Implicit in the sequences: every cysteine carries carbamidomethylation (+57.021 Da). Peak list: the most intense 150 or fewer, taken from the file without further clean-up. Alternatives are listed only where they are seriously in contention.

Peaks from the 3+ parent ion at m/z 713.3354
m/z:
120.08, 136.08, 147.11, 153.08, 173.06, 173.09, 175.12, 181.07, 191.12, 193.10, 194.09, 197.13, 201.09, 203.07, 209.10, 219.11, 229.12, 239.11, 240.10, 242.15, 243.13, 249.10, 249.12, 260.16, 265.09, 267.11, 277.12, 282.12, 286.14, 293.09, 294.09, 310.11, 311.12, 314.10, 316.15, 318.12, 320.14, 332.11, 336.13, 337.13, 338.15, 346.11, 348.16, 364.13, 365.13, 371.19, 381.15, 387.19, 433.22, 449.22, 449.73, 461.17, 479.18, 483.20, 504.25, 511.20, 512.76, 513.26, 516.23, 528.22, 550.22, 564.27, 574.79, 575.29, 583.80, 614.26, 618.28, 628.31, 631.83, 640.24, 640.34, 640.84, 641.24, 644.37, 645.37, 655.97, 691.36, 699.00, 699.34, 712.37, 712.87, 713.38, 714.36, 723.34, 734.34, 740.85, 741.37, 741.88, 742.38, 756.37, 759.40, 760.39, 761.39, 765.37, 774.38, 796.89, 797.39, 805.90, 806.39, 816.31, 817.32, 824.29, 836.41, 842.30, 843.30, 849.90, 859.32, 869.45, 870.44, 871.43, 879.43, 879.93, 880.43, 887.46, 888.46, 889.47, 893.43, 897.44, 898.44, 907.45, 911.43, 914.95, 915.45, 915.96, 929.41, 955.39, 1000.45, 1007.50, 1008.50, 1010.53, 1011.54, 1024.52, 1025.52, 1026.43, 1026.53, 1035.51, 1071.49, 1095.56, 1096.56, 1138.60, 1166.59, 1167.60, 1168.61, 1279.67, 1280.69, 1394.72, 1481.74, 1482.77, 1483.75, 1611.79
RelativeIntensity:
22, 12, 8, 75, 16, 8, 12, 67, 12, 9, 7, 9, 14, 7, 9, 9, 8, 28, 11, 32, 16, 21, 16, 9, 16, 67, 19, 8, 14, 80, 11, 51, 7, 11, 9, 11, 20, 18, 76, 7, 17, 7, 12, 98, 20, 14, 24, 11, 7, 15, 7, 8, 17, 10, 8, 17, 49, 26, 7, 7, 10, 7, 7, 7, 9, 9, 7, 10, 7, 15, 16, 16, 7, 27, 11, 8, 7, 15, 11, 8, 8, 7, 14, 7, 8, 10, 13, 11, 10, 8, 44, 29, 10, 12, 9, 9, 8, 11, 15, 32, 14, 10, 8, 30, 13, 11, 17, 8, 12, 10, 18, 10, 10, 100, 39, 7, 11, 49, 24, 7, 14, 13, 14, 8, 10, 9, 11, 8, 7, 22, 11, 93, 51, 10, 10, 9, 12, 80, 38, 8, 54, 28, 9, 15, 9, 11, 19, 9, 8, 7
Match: [Carbamyl]-HEAFESDLAAHQDRVEQI (99%)
Mods: carbamylation on the N-terminus | Elemental formula: C90H136N28O33 | Theoretical neutral mass: 2136.9825 Da | Matched intensity: 52% | Cleavages seen: 13 of 17
Peaks accounted for: 120.08 is imm. F; 153.08 is a1; 173.09 is EA-CO internal; 181.07 is b1; 191.12 is AF-CO internal; 201.09 is EA internal; 203.07 is SD internal; 209.10 is AH internal; 219.11 is AF internal; 229.12 is DL internal; 242.15 is y2-H2O; 243.13 is y2-NH3; 249.12 is FE-CO internal; 260.16 is y2; 277.12 is FE internal; 282.12 is a2; 310.11 is b2; 311.12 is b2 M+1; 314.10 is ESD-H2O internal; 316.15 is SDL internal; 332.11 is ESD internal; 348.16 is EAF internal; 371.19 is y3-H2O; 381.15 is b3; 387.19 is SDLA internal; 479.18 is FESD internal; 504.25 is y8-NH3²⁺; 512.76 is y8²⁺; 513.26 is y8²⁺ M+1; 528.22 is b4; 574.79 is y10-H2O²⁺; 575.29 is y10-H2O²⁺ M+1; 583.80 is y10²⁺; 631.83 is y11-NH3²⁺; 640.34 is y11²⁺; 640.84 is y11²⁺ M+1; 644.37 is y5; 741.37 is y13²⁺; 741.88 is y13²⁺ M+1; 742.38 is y13²⁺ M+2; 759.40 is y6; 796.89 is y14-H2O²⁺; 797.39 is y14-H2O²⁺ M+1; 805.90 is y14²⁺; 859.32 is b7; 869.45 is y7-H2O; 870.44 is y7-NH3; 879.43 is y15²⁺; 879.93 is y15²⁺ M+1; 880.43 is y15²⁺ M+2; 887.46 is y7; 888.46 is y7 M+1; 914.95 is y16²⁺; 915.45 is y16²⁺ M+1; 1024.52 is y8; 1025.52 is y8 M+1; 1095.56 is y9; 1096.56 is y9 M+1; 1166.59 is y10; 1167.60 is y10 M+1; 1168.61 is y10 M+2; 1279.67 is y11; 1481.74 is y13

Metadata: Source organism: Homo sapiens. Recorded for this sample: clinical group: histologically normal; time: adult; material: monocytes; extract: basic reversed-phase peptide fractionation; method: basic reversed-phase fractionation, LTQ Orbitrap Elite; fraction: 27. Method used for fragmentation: HCD.